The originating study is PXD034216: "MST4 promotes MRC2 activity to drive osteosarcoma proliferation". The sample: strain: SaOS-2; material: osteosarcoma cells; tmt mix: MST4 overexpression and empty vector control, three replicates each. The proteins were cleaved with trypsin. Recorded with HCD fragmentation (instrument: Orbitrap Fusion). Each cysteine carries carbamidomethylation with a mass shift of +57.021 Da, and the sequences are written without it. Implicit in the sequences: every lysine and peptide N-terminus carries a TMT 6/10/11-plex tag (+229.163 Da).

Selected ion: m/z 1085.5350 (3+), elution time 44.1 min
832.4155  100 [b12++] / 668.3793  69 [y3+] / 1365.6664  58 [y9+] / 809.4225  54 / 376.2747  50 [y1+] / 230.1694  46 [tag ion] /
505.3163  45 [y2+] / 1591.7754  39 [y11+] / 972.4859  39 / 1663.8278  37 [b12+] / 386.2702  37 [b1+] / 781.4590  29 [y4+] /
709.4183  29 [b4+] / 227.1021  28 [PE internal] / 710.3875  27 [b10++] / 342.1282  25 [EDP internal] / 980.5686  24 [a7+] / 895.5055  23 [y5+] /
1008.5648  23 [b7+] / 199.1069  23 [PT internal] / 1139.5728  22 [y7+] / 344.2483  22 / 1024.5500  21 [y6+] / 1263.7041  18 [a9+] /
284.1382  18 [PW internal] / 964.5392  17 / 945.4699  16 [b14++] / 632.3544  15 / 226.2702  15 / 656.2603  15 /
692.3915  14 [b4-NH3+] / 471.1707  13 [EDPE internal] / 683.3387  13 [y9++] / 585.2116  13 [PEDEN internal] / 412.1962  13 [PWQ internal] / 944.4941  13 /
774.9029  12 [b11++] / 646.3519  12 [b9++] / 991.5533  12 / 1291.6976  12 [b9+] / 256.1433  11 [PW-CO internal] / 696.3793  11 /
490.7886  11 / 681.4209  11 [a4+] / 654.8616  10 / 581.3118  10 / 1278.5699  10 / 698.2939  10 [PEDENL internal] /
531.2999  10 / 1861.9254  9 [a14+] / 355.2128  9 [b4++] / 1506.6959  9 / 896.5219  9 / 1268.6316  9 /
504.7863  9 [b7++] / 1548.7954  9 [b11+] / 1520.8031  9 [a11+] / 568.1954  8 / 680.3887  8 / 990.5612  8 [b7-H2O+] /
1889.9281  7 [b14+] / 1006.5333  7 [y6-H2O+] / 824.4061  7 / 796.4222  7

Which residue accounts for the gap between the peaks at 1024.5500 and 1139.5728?
Peak-to-peak difference 115.0228; matches aspartate (D), residue mass 115.0269.

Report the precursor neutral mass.
The m/z less the proton mass (1.00728), all multiplied by 3, is 3253.583 Da.

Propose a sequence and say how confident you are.
RPPEPTTPWQEDPEPEDENLYEK
Certainty: 99%